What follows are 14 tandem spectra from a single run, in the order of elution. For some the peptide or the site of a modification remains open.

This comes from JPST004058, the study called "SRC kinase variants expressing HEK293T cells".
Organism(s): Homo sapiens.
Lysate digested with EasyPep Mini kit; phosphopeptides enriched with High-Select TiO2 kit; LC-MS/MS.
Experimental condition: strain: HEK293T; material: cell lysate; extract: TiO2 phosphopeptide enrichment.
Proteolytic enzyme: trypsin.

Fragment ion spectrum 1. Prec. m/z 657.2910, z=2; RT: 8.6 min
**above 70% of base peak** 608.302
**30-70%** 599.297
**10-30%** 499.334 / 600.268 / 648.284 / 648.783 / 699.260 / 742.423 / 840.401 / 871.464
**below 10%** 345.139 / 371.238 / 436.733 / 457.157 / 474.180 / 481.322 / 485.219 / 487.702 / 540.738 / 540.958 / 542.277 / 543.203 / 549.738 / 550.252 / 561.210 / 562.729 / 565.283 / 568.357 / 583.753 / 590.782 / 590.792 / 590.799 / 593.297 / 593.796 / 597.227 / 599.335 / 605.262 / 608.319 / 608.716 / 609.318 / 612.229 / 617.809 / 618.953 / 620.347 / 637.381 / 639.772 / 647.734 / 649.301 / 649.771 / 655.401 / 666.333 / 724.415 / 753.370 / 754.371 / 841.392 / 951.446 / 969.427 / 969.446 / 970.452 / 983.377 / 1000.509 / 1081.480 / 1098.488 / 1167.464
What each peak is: {"y4": 499.334, "y5": 666.333, "y6": 753.370, "y7": 840.401, "y8": 969.446, "y8^2": 485.219, "y9": 1098.488, "y9^2": 549.738, "y10^2": 600.268, "b3": 345.139, "b4": 474.180, "b5": 561.210, "b10": 1167.464, "y4-H2O": 481.322, "y5-H3PO4": 568.357, "y5-NH3": 649.301, "y6-H3PO4": 655.401, "y7-H3PO4": 742.423, "y8-H3PO4": 871.464, "y8-H2O": 951.446, "y9-H3PO4": 1000.509, "y9-H2O^2": 540.738, "b4-NH3": 457.157, "b5-H2O": 543.203, "p-H3PO4^2": 608.302, "p-H2O^2": 648.284, "p-NH3^2": 648.783, "y8 iso1": 970.452}
Candidates: {"NTEESSS(ph)PVRK": "near certain"}
Mods: phosphorylation on S7
Calculated mass: 1312.5660 Da
Intensity explained: 66%
Bond coverage: 8 of 10

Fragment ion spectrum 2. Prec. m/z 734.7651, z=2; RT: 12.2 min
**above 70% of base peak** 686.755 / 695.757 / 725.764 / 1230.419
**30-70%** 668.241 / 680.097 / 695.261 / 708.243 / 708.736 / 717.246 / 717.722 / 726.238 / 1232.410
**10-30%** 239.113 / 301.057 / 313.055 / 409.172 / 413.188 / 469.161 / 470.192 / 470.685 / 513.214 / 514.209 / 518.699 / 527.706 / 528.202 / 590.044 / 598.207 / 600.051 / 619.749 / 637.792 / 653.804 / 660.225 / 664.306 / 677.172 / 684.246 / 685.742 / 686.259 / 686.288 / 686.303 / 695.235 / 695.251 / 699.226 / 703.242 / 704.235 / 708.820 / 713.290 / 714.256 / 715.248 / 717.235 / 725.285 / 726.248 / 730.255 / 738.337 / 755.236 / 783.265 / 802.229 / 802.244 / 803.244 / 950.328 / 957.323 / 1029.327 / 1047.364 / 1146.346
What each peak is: {"y6": 957.323, "y9": 1230.419, "y10^2": 684.246, "b2": 239.113, "b6": 755.236, "b8": 1047.364, "b8-H2O": 1029.327, "p-H2O^2": 725.764, "p-NH3^2": 726.248}
Candidates: {"THGSEY(ph)YEC(cam)SR": "very likely", "THGSEYY(ph)EC(cam)SR": "long shot"}
Mods: phosphorylation on Y6 and carbamidomethylation on C9
Calculated mass: 1467.5126 Da
Intensity explained: 18%
Bond coverage: 5 of 10

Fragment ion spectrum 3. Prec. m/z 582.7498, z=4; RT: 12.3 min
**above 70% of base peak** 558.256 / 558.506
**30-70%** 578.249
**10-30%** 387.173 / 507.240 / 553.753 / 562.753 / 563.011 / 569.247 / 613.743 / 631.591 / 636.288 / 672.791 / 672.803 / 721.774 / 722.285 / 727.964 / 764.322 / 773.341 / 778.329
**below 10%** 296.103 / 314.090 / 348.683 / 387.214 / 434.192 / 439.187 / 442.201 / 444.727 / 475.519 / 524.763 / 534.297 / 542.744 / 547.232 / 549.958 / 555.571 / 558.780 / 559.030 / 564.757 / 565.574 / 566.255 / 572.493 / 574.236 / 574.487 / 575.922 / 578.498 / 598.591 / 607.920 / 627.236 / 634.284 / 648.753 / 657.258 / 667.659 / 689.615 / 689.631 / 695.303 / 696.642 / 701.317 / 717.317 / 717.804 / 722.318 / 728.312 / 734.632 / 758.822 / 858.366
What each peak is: {"y5": 507.240, "y6": 636.288, "y7": 773.341, "y7^2": 387.173, "y13^2": 717.317, "b10^2": 613.743, "b11^2": 657.258, "b12^2": 721.774, "b13^2": 778.329, "b15^3": 607.920, "b18^3": 689.615, "b19^3": 727.964, "y10-H2O^2": 542.744, "y14-H2O^2": 758.822, "b6-H3PO4^2": 348.683, "b7-H2O^2": 439.187, "b9-H2O^2": 547.232, "b10-H3PO4^2": 564.757, "b11-NH3^2": 648.753, "b12-H3PO4^2": 672.791, "p-H3PO4^4": 558.256, "p-H2O^4": 578.249, "p-NH3^4": 578.498, "p-H3PO4^4 iso1": 558.506}
Candidates: {"RQRGS(ph)ETDTDSEIHESASDK": "toss-up", "RQRGSET(ph)DTDSEIHESASDK": "long shot", "RQRGSETDT(ph)DSEIHESASDK": "long shot"}

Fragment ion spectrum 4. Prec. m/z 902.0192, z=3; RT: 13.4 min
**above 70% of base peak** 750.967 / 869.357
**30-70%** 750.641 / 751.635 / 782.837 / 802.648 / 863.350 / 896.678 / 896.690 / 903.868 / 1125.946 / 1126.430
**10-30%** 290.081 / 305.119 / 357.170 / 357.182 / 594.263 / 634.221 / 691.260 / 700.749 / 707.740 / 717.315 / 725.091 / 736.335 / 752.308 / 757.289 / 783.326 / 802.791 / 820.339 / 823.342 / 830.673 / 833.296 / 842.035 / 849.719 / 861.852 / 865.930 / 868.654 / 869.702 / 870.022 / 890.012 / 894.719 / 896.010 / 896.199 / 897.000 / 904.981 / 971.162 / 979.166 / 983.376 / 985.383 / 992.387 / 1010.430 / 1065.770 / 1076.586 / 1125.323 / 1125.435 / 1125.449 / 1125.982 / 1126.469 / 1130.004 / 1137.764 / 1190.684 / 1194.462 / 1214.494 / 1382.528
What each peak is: {"y7": 823.342, "y8": 983.376, "y12^2": 691.260, "y24^2": 1125.449, "b4-H3PO4": 357.182, "p-H3PO4^3": 869.357, "p-H2O^3": 896.010, "y24^2 iso1": 1125.946}
Candidates: {"LSSS(ph)PPSGSGGGGGASSSSHC(cam)SGESQC(cam)R": "long shot", "LS(ph)SSPPSGSGGGGGASSSSHC(cam)SGESQC(cam)R": "long shot", "LSS(ph)SPPSGSGGGGGASSSSHC(cam)SGESQC(cam)R": "long shot"}

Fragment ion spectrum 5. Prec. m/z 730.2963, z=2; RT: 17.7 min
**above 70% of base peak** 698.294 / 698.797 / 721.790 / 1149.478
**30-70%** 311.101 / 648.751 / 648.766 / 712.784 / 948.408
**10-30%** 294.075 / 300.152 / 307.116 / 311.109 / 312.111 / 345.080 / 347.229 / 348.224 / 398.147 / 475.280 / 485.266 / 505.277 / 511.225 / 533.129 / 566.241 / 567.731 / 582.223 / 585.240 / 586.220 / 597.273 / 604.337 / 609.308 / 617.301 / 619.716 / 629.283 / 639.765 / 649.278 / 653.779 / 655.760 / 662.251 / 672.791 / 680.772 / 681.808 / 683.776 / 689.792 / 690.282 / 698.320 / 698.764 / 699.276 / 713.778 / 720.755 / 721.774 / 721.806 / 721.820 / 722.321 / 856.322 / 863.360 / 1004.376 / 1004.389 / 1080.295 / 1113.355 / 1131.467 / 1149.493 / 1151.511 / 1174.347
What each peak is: {"y3": 347.229, "y4": 475.280, "y5": 604.337, "y7": 948.408, "y9": 1149.478, "y10^2": 648.766, "b2": 311.109, "b8": 1113.355, "y9-H2O": 1131.467, "y9-H2O^2": 566.241, "y10-H2O^2": 639.765, "p-CH4SO^2": 698.294, "p-NH3^2": 721.774, "p-CH4SO^2 iso1": 698.797}
Candidates: {"YM(ox)SNTY(ph)EQLSK": "very likely"}
Mods: oxidation on M2 and phosphorylation on Y6
Calculated mass: 1458.5738 Da
Intensity explained: 40%
Bond coverage: 6 of 10

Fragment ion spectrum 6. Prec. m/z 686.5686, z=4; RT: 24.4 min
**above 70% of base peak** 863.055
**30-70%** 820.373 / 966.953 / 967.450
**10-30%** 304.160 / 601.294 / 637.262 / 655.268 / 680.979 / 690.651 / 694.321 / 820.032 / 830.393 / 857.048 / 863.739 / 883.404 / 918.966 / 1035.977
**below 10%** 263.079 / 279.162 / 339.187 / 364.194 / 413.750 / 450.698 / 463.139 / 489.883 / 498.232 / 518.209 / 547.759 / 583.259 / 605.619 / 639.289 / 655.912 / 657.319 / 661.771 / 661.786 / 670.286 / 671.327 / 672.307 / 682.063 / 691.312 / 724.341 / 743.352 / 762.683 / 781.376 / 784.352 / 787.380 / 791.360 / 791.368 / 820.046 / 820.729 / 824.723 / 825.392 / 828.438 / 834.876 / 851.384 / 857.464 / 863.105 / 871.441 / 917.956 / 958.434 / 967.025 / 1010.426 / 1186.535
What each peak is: {"y2": 304.160, "y5": 601.294, "y11^2": 670.286, "y12^3": 489.883, "y17^2": 966.953, "y18^3": 690.651, "y22^3": 820.046, "y23^3": 863.055, "y24^4": 672.307, "b24^3": 857.048, "y11-NH3^2": 661.771, "y17-H3PO4^2": 917.956, "y17-NH3^2": 958.434, "b14-NH3^2": 694.321, "p-H2O^4": 682.063, "y17^2 iso1": 967.450}
Candidates: {"GVESSDVHPAPTVQQMSS(ph)PKPAEER": "likely", "GVESSDVHPAPTVQQMS(ph)SPKPAEER": "long shot"}

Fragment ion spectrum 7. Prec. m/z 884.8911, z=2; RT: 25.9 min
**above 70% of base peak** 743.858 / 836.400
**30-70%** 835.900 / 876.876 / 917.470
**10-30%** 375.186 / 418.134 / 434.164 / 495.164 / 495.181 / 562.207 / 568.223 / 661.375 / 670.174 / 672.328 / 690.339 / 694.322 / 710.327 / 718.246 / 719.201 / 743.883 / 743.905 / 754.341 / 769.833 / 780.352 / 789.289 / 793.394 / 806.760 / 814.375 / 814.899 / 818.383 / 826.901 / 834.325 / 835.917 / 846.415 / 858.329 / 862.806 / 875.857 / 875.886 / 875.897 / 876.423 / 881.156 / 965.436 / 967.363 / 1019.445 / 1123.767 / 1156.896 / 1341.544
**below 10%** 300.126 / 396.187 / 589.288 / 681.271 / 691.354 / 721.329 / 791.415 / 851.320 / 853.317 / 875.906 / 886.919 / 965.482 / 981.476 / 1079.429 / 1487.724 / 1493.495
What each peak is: {"y5": 589.288, "y6": 690.339, "y8": 917.470, "y14^2": 743.858, "b10": 1079.429, "y6-H2O": 672.328, "b4-H3PO4": 396.187, "b8-H3PO4": 754.341, "b10-H3PO4": 981.476, "p-H3PO4^2": 835.900, "p-H2O^2": 875.886, "p-H3PO4^2 iso1": 836.400}
Candidates: {"TT(ph)PNSGDVQVTEDAVR": "toss-up", "T(ph)TPNSGDVQVTEDAVR": "long shot"}

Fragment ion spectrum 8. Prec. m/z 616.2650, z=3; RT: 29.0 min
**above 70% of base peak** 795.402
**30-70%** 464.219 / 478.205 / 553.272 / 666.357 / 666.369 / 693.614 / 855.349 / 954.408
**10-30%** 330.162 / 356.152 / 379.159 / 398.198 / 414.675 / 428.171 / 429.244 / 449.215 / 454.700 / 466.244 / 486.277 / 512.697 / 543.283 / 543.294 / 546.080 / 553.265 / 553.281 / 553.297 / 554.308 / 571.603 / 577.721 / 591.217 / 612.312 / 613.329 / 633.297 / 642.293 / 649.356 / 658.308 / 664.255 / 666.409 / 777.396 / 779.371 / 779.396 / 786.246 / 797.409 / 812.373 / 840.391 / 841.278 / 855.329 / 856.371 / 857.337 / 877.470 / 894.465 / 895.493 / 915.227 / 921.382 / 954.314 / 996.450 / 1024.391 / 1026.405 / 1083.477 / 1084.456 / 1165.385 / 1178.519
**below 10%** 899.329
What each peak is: {"y3": 466.244, "y4": 553.272, "y5": 666.357, "y6": 795.402, "y6^2": 398.198, "y7": 894.465, "b5": 543.294, "b9^2": 591.217, "y3-NH3": 449.215, "y6-H2O": 777.396, "b6-H3PO4": 612.312, "b7-H3PO4": 855.349, "b7-H3PO4^2": 428.171, "b8-H3PO4": 954.408, "b11-H3PO4^2": 642.293, "int SQY": 379.159}
Candidates: {"ALRSDS(ph)Y(ph)VELSQYR": "likely", "ALRS(ph)DSY(ph)VELSQYR": "long shot"}

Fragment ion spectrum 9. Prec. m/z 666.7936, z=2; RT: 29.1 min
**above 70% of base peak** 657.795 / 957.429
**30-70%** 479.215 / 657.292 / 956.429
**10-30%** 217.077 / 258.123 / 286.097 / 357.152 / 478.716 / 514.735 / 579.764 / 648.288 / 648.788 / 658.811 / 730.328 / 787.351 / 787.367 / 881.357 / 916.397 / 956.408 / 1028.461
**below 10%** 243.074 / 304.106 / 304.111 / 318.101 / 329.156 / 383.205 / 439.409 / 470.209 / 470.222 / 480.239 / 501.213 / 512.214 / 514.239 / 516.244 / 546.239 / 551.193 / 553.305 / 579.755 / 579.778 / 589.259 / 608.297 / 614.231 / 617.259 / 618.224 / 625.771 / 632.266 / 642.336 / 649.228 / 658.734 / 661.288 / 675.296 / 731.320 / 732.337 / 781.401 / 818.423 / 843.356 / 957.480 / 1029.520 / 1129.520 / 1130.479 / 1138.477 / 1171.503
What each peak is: {"y5": 787.351, "y6": 916.397, "y8^2": 579.764, "b3": 304.111, "b5": 546.239, "p-H2O^2": 657.795}
Candidates: {"SSELEQY(ph)LQR": "very likely"}
Mods: phosphorylation on Y7
Calculated mass: 1331.5759 Da
Intensity explained: 18%
Bond coverage: 4 of 9

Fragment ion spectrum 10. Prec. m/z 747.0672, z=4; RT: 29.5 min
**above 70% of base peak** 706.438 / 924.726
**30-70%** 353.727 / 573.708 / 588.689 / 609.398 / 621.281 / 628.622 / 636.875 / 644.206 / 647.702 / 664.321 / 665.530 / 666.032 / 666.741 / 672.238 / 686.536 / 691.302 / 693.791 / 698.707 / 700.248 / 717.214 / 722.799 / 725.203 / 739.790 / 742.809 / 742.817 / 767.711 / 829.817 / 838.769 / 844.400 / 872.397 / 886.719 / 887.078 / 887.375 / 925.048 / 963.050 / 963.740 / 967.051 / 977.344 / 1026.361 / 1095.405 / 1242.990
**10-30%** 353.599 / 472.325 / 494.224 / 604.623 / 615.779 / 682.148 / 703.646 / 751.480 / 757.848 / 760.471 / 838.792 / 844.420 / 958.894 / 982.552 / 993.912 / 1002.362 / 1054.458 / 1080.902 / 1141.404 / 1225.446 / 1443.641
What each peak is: {"y4": 472.325, "y6": 706.438, "y6^2": 353.727, "y8": 982.552, "y11^2": 664.321, "y15^2": 872.397, "y16^2": 993.912, "y22^3": 886.719, "y23^3": 924.726, "y23^4": 693.791, "b14^2": 829.817, "b17^2": 1002.362, "b10-NH3": 1225.446, "p-NH3^4": 742.809}
Candidates: {"VNNPDNHAHY(ph)TEADDDDFEPHAIIR": "very likely"}
Mods: phosphorylation on Y10
Calculated mass: 2984.2363 Da
Intensity explained: 25%
Bond coverage: 8 of 24

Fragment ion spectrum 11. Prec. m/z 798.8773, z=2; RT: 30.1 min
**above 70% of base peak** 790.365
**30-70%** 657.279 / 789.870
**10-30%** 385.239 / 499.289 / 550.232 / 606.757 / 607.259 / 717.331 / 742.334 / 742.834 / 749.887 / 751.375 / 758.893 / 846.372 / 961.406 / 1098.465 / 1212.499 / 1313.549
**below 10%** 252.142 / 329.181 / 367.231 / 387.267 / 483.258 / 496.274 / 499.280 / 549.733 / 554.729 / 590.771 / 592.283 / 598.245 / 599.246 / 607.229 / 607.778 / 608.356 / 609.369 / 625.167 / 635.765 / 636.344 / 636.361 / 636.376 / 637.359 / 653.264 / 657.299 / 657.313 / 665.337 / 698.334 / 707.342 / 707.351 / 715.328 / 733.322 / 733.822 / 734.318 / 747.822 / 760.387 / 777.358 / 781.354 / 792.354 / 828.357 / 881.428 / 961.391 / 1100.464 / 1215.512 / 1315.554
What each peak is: {"y3": 387.267, "y5": 717.331, "y6": 846.372, "y7": 961.406, "y8": 1098.465, "y8^2": 549.733, "y9": 1212.499, "y9^2": 606.757, "y10": 1313.549, "y10^2": 657.279, "y12^2": 742.334, "b4": 385.239, "b5": 499.289, "b6": 636.344, "b7": 751.375, "y6-H2O": 828.357, "y9-NH3^2": 598.245, "y12-H2O^2": 733.322, "y12-NH3^2": 733.822, "b4-H2O": 367.231, "p-H3PO4^2": 749.887, "p-H2O^2": 789.870, "p-NH3^2": 790.365, "int ITN": 329.181, "int HDEY(ph)": 625.167, "y9^2 iso1": 607.259, "y12-NH3^2 iso1": 734.318, "y12^2 iso1": 742.834}
Candidates: {"IGITNHDEY(ph)SLVR": "near certain"}
Mods: phosphorylation on Y9
Calculated mass: 1595.7345 Da
Intensity explained: 72%
Bond coverage: 8 of 12

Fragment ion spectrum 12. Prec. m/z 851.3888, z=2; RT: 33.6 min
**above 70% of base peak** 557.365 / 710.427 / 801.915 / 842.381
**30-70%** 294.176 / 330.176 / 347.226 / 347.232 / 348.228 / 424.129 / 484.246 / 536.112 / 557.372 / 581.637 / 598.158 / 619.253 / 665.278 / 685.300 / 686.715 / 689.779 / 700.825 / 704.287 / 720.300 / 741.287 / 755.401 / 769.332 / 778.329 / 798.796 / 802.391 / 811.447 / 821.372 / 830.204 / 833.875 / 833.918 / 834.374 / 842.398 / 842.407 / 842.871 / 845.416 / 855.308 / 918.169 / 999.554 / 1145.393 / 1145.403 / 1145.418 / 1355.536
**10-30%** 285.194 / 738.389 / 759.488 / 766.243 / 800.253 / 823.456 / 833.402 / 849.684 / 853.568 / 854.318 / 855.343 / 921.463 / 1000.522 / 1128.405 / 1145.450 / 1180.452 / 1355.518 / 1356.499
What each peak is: {"y3": 347.232, "y5": 557.365, "y8": 1000.522, "b8": 1145.403, "b10": 1355.536, "b12^2": 778.329, "b12-H2O^2": 769.332, "p-H3PO4^2": 802.391, "p-H2O^2": 842.381, "p-NH3^2": 842.871}
Candidates: {"RSTY(ph)NY(ph)SLPITVK": "toss-up", "RSTYNY(ph)S(ph)LPITVK": "long shot", "RS(ph)TYNY(ph)SLPITVK": "long shot", "RST(ph)YNY(ph)SLPITVK": "long shot"}

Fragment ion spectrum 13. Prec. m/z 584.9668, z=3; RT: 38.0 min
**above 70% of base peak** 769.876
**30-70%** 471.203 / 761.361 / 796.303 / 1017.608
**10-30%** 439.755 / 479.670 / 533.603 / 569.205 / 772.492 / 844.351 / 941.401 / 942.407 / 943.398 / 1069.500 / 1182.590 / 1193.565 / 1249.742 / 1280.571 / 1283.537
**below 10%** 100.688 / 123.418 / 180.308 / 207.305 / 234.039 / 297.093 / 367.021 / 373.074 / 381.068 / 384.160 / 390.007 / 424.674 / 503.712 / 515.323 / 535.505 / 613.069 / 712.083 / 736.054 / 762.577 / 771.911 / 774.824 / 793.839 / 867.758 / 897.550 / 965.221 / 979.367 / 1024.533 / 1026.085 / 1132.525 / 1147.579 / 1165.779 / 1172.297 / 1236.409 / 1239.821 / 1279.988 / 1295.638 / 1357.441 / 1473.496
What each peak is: {"y6": 844.351, "y7": 941.401, "y7^2": 471.203, "y8": 1069.500, "y9": 1182.590, "y12^2": 769.876, "y12-NH3^2": 761.361, "int PY(ph)ID": 569.205}
Candidates: {"TINEILKPY(ph)IDPEK": "very likely"}
Mods: phosphorylation on Y9
Calculated mass: 1751.8747 Da
Intensity explained: 37%
Bond coverage: 5 of 13

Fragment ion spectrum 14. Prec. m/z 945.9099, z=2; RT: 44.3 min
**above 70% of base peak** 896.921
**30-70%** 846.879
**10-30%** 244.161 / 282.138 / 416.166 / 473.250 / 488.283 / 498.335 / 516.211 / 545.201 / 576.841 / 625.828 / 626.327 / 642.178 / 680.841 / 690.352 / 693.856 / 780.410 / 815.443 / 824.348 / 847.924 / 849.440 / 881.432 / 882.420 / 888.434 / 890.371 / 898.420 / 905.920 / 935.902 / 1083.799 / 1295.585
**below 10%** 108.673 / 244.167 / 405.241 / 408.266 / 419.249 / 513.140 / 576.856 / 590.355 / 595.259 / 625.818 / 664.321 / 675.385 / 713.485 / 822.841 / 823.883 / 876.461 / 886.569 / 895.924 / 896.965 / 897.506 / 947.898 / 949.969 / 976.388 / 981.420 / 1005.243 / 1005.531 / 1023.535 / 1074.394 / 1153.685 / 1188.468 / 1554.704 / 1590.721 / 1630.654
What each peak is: {"y2": 244.167, "y5": 664.321, "y8": 1023.535, "y13^2": 846.879, "b4": 513.140, "b5": 642.178, "y8-H2O": 1005.531, "y11-H2O^2": 680.841, "p-H3PO4^2": 896.921}
Candidates: {"(pyro)-QSS(ph)FEPEFVIS(ph)PRPK": "likely", "(pyro)-QS(ph)SFEPEFVIS(ph)PRPK": "long shot"}